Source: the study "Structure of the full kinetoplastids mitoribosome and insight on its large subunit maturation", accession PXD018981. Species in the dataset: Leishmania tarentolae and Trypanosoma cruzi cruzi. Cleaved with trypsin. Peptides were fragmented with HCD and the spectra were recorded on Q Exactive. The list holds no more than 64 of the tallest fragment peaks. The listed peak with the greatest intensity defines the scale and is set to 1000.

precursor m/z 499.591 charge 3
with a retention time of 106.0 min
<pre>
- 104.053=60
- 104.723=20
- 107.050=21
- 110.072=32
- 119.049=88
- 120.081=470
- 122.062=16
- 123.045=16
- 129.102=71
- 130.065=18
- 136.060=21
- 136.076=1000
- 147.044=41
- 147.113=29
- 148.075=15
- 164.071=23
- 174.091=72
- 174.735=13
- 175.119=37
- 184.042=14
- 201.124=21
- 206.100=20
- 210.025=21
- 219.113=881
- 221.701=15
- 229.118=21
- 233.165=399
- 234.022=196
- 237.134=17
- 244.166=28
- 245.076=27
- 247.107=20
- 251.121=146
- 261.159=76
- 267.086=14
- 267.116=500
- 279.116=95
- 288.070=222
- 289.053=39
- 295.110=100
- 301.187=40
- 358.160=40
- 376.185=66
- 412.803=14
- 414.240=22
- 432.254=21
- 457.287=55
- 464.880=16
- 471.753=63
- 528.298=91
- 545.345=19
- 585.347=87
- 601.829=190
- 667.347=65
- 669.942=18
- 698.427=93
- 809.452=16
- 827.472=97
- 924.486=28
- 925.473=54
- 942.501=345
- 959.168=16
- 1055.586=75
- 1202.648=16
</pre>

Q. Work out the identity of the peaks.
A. 136.076 -> immonium Y, 267.116 -> a2, 120.081 -> immonium F, 233.165 -> internal FI-CO, 942.501 -> y8, 601.829 -> y10^2, 251.121 -> internal MF-CO, 295.110 -> b2, 827.472 -> y7, 279.116 -> internal MF, 698.427 -> y6, 528.298 -> y9^2, 585.347 -> y5, 261.159 -> internal FI, 1055.586 -> y9, 129.102 -> y1-H2O, 376.185 -> internal FID, 667.347 -> y11^2, 471.753 -> y8^2, 104.053 -> immonium M, 457.287 -> y4, 925.473 -> y8-NH3, 301.187 -> y3, 358.160 -> internal IDE, 147.113 -> y1, 924.486 -> y8-H2O, 244.166 -> y2, 245.076 -> internal DE, 414.240 -> y7^2, 229.118 -> internal ID, 201.124 -> internal ID-CO, 809.452 -> y7-H2O, 1202.648 -> y10

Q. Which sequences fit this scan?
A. YMFIDELQRGPK
Chance of being right: 99%

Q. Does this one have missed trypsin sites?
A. Number missed: 1, directly after R9.

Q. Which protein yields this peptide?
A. Uncharacterized protein (LtaPh_3522600, A0A640KTP1, Leishmania tarentolae), residues 214 to 225; number of other genes with the same peptide: 3.

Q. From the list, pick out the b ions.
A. b2.